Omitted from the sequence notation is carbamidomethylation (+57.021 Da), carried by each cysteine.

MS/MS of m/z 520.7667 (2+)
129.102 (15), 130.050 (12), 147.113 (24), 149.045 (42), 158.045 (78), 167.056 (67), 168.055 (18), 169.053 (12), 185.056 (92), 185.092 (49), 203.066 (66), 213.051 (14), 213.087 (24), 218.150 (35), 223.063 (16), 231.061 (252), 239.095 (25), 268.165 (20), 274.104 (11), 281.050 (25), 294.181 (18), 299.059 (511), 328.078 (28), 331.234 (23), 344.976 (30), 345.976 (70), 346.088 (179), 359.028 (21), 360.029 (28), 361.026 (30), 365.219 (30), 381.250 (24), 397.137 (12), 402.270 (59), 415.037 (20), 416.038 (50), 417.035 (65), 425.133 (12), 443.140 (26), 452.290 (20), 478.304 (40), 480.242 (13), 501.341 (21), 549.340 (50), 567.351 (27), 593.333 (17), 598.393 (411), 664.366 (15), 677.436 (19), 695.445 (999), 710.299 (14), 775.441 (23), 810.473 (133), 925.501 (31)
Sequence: N[Deamidated]DDPPVALAK
Est. probability: 99%
Formula: C45H73N11O17; Mass error: +0.2 ppm; Bonds covered: 9 of 9; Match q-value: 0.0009; Order not fixed by the main ion series: none
Ions assigned: {"y7": 695.45, "y6": 598.39, "b2": 231.06, "b3": 346.09, "y8": 810.47, "a2": 203.07, "y4": 402.27, "internal PPVALA": 549.34, "internal DP-CO": 185.09, "internal PPVAL": 478.30, "y2": 218.15, "y9": 925.50, "internal PPVA": 365.22, "b3-H2O": 328.08, "b4": 443.14, "y1": 147.11, "internal DP": 213.09, "internal PVAL": 381.25, "y3": 331.23, "y5": 501.34, "internal PVA": 268.17, "internal PVALA": 452.29, "internal PPV": 294.18, "y1-H2O": 129.10, "b2-H2O": 213.05, "b7": 710.30, "b4-H2O": 425.13}

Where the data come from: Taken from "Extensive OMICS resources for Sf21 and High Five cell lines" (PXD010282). Species listed for the study: Spodoptera frugiperda and Trichoplusia ni. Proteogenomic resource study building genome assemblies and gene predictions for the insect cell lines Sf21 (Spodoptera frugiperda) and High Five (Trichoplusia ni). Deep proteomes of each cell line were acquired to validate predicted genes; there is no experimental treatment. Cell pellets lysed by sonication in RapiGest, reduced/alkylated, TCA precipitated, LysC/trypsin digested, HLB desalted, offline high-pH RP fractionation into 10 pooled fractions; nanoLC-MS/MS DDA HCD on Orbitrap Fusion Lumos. Sample details: strain: High Five; material: cells; extract: tryptic peptides, high pH reversed-phase prefractionated; method: MaxQuant Andromeda peak list, HCD FTMS. Proteins were subjected to digestion with trypsin. Fragments with a clear isotope pattern were recalculated as singly charged ions.